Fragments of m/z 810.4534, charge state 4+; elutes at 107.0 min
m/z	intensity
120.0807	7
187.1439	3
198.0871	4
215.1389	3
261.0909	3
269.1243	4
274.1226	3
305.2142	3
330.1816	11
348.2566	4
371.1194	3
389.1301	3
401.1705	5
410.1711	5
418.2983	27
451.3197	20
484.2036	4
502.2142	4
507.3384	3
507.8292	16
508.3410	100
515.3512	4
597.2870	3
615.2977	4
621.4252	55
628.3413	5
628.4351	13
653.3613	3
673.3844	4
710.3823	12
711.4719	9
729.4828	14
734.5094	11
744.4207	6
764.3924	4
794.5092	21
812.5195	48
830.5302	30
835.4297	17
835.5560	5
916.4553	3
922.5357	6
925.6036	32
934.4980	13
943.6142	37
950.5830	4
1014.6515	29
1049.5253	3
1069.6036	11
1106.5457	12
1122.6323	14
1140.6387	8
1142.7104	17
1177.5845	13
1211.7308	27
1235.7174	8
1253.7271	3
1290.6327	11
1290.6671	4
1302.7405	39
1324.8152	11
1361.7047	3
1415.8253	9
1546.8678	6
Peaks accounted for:
187.1439 → int LT-CO
215.1389 → int LT
261.0909 → int ME
274.1226 → int C(+57.02)L
305.2142 → tag ion
389.1301 → int GDDT
418.2983 → b_1
451.3197 → y_1
508.3410 → y_2
515.3512 → b_2
621.4252 → y_3
628.4351 → b_3
711.4719 → b_4-H2O
729.4828 → b_4
734.5094 → y_4
812.5195 → b_5-H2O
830.5302 → b_5
835.5560 → y_5
925.6036 → b_6-H2O
943.6142 → b_6
950.5830 → y_6
1014.6515 → b_7
1122.6323 → y_8
1142.7104 → b_8
1235.7174 → y_9
1302.7405 → b_9
1415.8253 → b_10
1546.8678 → b_11
Peptide: (+304.21)-LPLTTLAQC(+57.02)LMEGSAILGDDTLLGK(+304.21)
Estimated confidence: almost certain, 99%
Elemental formula: C130[13C]14H246N30[15N]4O44S2; Calculated mass: 3237.7850 Da; Bonds covered: 19 of 24; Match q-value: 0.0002; Species: Rattus norvegicus

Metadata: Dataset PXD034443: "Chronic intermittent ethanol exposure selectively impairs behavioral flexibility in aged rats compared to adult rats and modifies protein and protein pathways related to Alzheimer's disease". The specimen is from Rattus norvegicus. Experimental condition: material: hippocampus; time: aged (70 weeks old at start); tmt mix: ethanol gavage and water gavage rats; fraction: 20. Protein cleavage by trypsin. The instrument in this experiment was Q Exactive HF.